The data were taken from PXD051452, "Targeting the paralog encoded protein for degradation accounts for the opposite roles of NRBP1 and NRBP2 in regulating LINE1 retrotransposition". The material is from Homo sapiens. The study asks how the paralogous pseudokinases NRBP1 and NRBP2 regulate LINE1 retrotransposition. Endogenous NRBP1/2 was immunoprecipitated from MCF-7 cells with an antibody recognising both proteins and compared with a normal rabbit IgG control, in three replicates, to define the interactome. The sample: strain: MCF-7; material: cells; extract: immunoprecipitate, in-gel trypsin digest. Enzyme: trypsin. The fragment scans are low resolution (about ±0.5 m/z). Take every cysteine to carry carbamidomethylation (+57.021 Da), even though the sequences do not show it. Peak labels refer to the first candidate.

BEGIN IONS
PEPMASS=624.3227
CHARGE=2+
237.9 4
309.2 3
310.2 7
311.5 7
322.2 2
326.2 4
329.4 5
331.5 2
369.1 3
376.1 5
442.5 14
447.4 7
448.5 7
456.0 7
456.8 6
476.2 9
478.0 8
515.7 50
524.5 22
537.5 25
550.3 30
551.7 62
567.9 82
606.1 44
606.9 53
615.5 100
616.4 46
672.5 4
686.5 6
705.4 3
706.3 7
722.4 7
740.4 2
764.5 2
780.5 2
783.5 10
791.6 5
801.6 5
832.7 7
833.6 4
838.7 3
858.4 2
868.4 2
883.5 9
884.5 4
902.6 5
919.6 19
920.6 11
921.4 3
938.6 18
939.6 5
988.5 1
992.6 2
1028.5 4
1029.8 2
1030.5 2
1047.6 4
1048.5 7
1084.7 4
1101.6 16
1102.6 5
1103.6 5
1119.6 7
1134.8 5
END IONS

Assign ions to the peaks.
310.2 -> y2 +YK, 447.4 -> y3 +H, 919.6 -> y7, 1047.6 -> y8 +Q, 524.5 -> y8^2, 1134.8 -> y9 +S, 567.9 -> y9^2, 329.4 -> b3 +ISQ, 672.5 -> b6 +SQK, 801.6 -> b7 +E, 938.6 -> b8 +H, 1101.6 -> b9 +Y, 551.7 -> b9^2, 686.5 -> y5-18, 902.6 -> y7-17, 1030.5 -> y8-17, 783.5 -> b7-18, 1084.7 -> b9-17, 615.5 -> p-18^2, 939.6 -> b8 isotope, 1102.6 -> b9 isotope

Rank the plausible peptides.
ISQSQKEHYK
Confidence: confident, 99%

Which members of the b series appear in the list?
b3, b6, b7, b8 and b9.

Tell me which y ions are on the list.
y2, y3, y7, y8 and y9.